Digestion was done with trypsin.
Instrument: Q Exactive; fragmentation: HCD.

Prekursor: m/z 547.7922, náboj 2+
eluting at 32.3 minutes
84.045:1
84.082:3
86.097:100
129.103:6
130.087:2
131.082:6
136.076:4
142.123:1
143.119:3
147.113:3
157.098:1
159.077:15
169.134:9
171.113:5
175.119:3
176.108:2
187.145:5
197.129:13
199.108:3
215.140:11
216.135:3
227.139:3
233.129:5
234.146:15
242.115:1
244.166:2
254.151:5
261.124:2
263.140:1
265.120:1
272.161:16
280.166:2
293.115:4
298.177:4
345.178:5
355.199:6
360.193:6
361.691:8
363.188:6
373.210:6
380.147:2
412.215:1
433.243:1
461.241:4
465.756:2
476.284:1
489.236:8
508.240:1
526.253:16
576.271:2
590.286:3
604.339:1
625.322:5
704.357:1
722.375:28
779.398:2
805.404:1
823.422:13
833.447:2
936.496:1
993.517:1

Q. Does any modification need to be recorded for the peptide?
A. No, none to report.

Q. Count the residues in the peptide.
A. It contains 10 residues.

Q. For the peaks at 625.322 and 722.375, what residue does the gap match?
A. Measured gap 97.053 versus residue mass 97.053: a match to proline (P).

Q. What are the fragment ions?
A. {"y1 +K": 147.113, "y2 +S": 234.146, "y3 +E": 363.188, "y4 +Y": 526.253, "y5 +V": 625.322, "y6 +P": 722.375, "y6^2+": 361.691, "y7 +T": 823.422, "y7^2+": 412.215, "b2 +TG": 159.077, "b3 +I": 272.161, "b4 +T": 373.210, "y1-18": 129.103, "y1-17": 130.087, "y2-18": 216.135, "y3-18": 345.178, "y4-18": 508.240, "y6-18": 704.357, "b3-18": 254.151, "b4-18": 355.199, "a2": 131.082, "a3": 244.166, "internal GI-28": 143.119, "internal PV-28": 169.134, "internal GI": 171.113, "internal IT-28": 187.145, "internal PV": 197.129, "internal TP": 199.108, "internal IT": 215.140, "internal VY": 263.140, "internal YE-28": 265.120, "internal TPV-18": 280.166, "internal YE": 293.115, "internal TPV": 298.177, "internal PVY": 360.193, "internal YES": 380.147, "internal TPVY": 461.241, "internal PVYE": 489.236, "internal PVYES": 576.271, "Imm-E-18": 84.045, "Imm-K-17": 84.082, "Imm-L/I": 86.097, "Imm-Y": 136.076}

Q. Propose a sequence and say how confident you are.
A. TGITPVYESK - 0.99